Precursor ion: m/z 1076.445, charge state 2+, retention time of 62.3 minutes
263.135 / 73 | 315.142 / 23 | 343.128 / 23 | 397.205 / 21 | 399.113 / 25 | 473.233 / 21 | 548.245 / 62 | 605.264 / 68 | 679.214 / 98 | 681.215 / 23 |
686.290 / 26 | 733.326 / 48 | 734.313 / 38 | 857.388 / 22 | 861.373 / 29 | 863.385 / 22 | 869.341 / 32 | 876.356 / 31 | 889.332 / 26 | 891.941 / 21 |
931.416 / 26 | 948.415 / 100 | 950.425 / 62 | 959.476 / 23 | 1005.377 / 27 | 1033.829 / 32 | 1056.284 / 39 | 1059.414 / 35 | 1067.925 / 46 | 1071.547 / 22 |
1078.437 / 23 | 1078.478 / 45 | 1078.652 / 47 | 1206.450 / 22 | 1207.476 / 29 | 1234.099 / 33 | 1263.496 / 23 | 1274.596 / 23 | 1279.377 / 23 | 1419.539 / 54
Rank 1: FDDGEDPLDAESQQGGGGNPF
Probability: 90%
Also possible: n/a
Chemical formula: C90H126N24O38; Calculated mass: 2150.8665 Da; Matched intensity: 42%; Backbone bonds with an ion: 8 of 20; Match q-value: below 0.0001; From protein: DnaJ homolog subfamily C member 3 (DNAJC3, Q13217); Protein's organism: Homo sapiens; Precursor neutral mass: 2150.875 Da; Termini: one end was not made by the enzyme; Residues the ladder does not order: F1-D6, P7-L8, D9-E11, G16-N19, P20-F21
Peaks accounted for: 263.135 is y2, 397.205 is int. PLDA, 548.245 is y6, 605.264 is y7, 679.214 is b6, 733.326 is y8, 861.373 is y9, 948.415 is y10, 1067.925 is prec-NH3(2+), 1263.496 is y13, 1419.539 is b13

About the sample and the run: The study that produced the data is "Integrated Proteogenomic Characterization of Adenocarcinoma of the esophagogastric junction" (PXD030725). Sample source (organism): Homo sapiens. Protease for the digest: trypsin. MS instrument: autoflex.